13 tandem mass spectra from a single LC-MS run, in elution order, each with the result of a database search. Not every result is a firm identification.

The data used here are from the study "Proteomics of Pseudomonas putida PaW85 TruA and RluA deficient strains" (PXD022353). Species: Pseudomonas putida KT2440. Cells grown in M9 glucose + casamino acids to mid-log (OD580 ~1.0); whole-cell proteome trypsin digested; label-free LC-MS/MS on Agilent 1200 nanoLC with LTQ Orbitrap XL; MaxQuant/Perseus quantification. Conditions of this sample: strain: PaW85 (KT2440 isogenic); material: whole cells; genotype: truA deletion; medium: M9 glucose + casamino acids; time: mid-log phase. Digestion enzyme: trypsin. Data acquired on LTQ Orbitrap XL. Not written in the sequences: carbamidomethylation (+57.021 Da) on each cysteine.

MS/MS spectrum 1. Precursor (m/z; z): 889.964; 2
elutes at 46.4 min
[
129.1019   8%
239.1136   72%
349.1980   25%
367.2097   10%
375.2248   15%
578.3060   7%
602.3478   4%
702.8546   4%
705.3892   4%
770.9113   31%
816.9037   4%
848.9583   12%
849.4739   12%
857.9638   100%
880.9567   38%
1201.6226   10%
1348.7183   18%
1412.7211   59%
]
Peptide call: HTKPNPMSGVQGGIVEK (prob. 0.85); HTKPNPM[Oxidation]AGVQGGIVEK (prob. 0.05)
The evidence is split between these peptides.
Marked peaks (best match): y3 +VEK (375.2248); y6 +GGI (602.3478); y12 (1201.6226); y14 +PN (1412.7211); y15^2+ +K (770.9113); b2 +HT (239.1136); b3 +K (367.2097); b5 +PN (578.3060); b14^2+ (702.8546); b16^2+ +VE (816.9037); y1-H2O (129.1019); b3-H2O (349.1980); parent-H2O^2+ (880.9567)

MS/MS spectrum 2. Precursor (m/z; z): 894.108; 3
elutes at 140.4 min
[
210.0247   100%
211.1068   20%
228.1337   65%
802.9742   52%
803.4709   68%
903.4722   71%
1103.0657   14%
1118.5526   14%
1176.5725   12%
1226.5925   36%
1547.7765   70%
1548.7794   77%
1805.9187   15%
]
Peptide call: VQTDSTNQPFDINEGSKLELGSTAK via the M+1 peak (prob. 0.60)
Marked peaks: y17 (1805.9187); y17^2+ (903.4722); y21^2+ (1118.5526); y23^2+ +TD (1226.5925); b2 +VQ (228.1337); b2-NH3 (211.1068)

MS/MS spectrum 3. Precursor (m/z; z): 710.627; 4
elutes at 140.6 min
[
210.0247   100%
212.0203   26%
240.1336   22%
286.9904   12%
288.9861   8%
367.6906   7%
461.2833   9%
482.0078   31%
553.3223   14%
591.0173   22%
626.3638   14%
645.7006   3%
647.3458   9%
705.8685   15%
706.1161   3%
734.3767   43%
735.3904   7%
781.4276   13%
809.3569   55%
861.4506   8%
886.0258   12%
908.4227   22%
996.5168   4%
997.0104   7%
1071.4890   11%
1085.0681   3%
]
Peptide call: EKLEAVAEIRPPEVVSEDISADGTRK via the M+1 peak (prob. 0.60)
Marked peaks: y4 (461.2833); y6 +AD (647.3458); y7 +S (734.3767); y7^2+ (367.6906); y20^2+ (1085.0681); b14^2+ (781.4276); b18^2+ (996.5168); b2-H2O (240.1336); parent-H2O^4+ (705.8685); parent-NH3^4+ (706.1161); b18^2+ 13C (997.0104)

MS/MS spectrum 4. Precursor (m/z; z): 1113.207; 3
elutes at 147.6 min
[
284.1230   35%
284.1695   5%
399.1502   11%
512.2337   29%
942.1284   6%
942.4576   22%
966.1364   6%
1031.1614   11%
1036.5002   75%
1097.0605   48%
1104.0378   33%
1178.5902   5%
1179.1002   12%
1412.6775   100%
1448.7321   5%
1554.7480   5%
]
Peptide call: IDPDAPNEQYPVGERETVTDQLLEDQVHK via the M+2 peak (prob. 0.60)
Marked peaks: y2 +HK (284.1695); y19^2+ (1097.0605); y20^2+ +Y (1178.5902); y24^2+ (1412.6775); y27^3+ +PDA (1036.5002); b5 (512.2337); internal PDA (284.1230); internal DPDA (399.1502); y20^2+ 13C (1179.1002)

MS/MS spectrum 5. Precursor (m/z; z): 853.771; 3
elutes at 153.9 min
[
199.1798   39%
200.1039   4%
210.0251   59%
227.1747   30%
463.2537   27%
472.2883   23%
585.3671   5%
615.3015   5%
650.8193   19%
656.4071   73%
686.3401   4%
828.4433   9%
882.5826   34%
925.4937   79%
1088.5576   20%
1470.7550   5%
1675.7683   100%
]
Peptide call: AGALMDQAVRTDAAVYPPQEVLDK via the M+1 peak (prob. 0.90)
Marked peaks: y7 (828.4433); y8 +P (925.4937); y8^2+ (463.2537); y9 +Y (1088.5576); b3 +AGA (200.1039); b12^2+ (615.3015); b13^2+ +A (650.8193); b14^2+ +A (686.3401); b15 +V (1470.7550)

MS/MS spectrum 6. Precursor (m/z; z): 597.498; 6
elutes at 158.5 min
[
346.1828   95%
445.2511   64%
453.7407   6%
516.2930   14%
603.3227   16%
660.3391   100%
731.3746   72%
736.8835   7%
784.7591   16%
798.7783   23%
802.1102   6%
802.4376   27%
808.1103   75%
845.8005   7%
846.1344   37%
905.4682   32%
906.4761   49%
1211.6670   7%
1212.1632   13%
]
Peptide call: MGTIESLRPVKIEGTKTPIGGGAGAIVGGVAGSAVGGGR via the M+2 peak (prob. 0.60)
Marked peaks: y4 (346.1828); y5 +V (445.2511); y6 +A (516.2930); y7 +S (603.3227); y8 +G (660.3391); y9 +A (731.3746); b25^2+ (1211.6670); b25^3+ (808.1103); b26^3+ +I (845.8005); b26^3+ 13C (846.1344); b25^2+ 13C (1212.1632)

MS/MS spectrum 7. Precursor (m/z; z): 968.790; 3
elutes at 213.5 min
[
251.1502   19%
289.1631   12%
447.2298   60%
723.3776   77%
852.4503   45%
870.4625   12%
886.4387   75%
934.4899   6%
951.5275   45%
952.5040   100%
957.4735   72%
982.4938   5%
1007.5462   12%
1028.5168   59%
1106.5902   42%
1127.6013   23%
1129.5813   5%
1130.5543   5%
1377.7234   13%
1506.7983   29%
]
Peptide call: SWGPPFLKDVEGEDTSEAAYYLSANR via the M+2 peak (prob. 0.90)
Marked peaks: y2 +NR (289.1631); y4 +SA (447.2298); y6 +YL (723.3776); y7 +Y (886.4387); y8 +A (957.4735); b9 (1028.5168)

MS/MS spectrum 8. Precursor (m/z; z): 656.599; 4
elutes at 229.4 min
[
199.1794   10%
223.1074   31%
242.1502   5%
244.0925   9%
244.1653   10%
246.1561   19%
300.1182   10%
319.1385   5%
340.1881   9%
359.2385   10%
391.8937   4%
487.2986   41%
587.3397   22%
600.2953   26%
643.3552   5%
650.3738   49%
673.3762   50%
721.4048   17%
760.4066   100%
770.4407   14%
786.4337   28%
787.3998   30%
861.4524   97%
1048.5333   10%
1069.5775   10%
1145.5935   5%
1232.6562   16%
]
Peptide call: LQDKSNTLTESIFGNLTSWQIAR via the M+1 peak (prob. 0.75); LQDKSSELTKSIFGNLTSWQIAR via the M+1 peak (prob. 0.15)
The evidence is split between these peptides.
Marked peaks (best match): y2 +AR (246.1561); y3 +I (359.2385); y4 +Q (487.2986); y5 +W (673.3762); y6 +S (760.4066); y7 +T (861.4524); y10 +GNL (1145.5935); b2 +LQ (242.1502); b7 (787.3998); b11-H2O^2+ (600.2953); internal QD (244.0925); internal FGN (319.1385)

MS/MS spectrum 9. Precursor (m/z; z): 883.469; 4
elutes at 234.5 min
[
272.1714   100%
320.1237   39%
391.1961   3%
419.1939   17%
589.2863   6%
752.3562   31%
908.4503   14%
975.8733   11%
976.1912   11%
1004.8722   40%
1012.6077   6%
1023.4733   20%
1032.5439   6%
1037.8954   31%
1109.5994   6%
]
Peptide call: GFDVVSGGTENHLFLLSLIKQEISGKDADAALGK via the M+1 peak (prob. 0.60)
Marked peaks: y11 (1032.5439); y28^3+ (975.8733); y29^3+ +S (1004.8722); y30^3+ +V (1037.8954); b3 +GFD (320.1237); b4 +V (419.1939); b32^3+ (1109.5994); a4 (391.1961)

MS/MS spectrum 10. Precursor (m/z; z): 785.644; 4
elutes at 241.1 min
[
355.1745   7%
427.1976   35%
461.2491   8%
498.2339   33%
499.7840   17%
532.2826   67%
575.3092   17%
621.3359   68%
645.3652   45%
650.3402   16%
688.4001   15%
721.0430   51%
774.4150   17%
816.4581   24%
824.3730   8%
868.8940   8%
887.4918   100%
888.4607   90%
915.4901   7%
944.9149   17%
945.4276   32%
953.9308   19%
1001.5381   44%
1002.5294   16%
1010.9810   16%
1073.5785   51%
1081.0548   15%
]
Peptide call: YWIAEHHDMPGIGSAATSLVINEIANATR via the M+2 peak (prob. 0.85)
Marked peaks: y4 (461.2491); y5 +A (532.2826); y6 +I (645.3652); y7 +E (774.4150); y8 +N (888.4607); y9 +I (1001.5381); b16^2+ (868.8940); b15-H2O^2+ (824.3730); b18-H2O^2+ (953.9308)

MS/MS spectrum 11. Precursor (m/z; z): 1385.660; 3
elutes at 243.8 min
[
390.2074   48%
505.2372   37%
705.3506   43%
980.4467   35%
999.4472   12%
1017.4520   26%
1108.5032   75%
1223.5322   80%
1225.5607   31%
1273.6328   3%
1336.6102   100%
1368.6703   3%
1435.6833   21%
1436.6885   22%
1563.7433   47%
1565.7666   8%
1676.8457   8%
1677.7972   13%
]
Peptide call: TSAVEMESTVSNLNITDAQSAQQAIQVLDGAM[Oxidation]QSLDSQR via the M+2 peak (prob. 0.75)
Marked peaks: y3 +SQR (390.2074); y4 +D (505.2372); y6 +SL (705.3506); y8 +M[Oxidation]Q (980.4467); y10 +GA (1108.5032); y11 +D (1223.5322); y12 +L (1336.6102); y13 +V (1435.6833); y14 +Q (1563.7433); b16 (1677.7972); b10-H2O (1017.4520); y13 13C (1436.6885)

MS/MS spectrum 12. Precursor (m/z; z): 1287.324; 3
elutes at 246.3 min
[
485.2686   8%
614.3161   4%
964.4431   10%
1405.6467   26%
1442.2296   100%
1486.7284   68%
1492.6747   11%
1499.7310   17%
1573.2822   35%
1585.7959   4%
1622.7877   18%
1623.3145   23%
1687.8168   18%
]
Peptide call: SVINAEVFDPQGAVDAGFLDKVVPAEQLQEAAMTAAR via the M+2 peak (prob. 0.60)
Marked peaks: y14 (1486.7284); y15 +V (1585.7959); y28^2+ (1442.2296); y29^2+ +D (1499.7310); y30^2+ +F (1573.2822); y31^2+ +V (1622.7877); b5 (485.2686); b6 +E (614.3161)

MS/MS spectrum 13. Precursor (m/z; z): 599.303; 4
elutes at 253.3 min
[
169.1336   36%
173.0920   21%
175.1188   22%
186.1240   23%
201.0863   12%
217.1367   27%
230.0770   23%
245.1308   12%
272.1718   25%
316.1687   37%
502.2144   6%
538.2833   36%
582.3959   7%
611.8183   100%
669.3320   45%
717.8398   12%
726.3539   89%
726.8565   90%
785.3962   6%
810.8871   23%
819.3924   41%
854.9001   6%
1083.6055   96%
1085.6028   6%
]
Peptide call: LMALQQAWNDFGNEMISLRR via the M+1 peak (prob. 0.90)
Marked peaks: y1 +R (175.1188); y9^2+ (538.2833); y10^2+ +F (611.8183); y11^2+ +D (669.3320); y12^2+ +N (726.3539); y13^2+ +W (819.3924); b2 +LM (245.1308); b3 +A (316.1687); y12-NH3^2+ (717.8398); y13-NH3^2+ (810.8871); a2 (217.1367); internal ND (230.0770); y12^2+ 13C (726.8565)